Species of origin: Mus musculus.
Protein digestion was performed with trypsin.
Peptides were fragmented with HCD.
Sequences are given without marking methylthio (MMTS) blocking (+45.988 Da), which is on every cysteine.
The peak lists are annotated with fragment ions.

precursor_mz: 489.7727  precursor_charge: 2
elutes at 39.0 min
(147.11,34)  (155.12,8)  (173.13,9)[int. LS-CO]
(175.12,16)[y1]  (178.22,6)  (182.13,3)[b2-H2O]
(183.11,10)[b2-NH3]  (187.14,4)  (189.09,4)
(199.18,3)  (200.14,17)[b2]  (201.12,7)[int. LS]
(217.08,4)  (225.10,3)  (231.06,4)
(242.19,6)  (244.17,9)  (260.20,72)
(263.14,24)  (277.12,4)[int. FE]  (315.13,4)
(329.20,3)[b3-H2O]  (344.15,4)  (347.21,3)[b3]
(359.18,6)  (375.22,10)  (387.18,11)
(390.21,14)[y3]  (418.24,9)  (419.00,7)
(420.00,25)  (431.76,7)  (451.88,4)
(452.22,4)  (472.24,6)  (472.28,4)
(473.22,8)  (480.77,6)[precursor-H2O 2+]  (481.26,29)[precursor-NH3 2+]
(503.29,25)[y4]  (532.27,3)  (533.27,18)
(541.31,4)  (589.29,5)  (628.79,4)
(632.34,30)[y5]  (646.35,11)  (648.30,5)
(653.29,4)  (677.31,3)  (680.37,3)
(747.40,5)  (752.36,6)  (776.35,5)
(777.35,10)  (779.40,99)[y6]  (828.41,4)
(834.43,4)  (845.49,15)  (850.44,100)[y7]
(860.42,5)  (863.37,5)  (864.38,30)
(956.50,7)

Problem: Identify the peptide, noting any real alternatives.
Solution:
- KAFELSQR (prob. 0.99)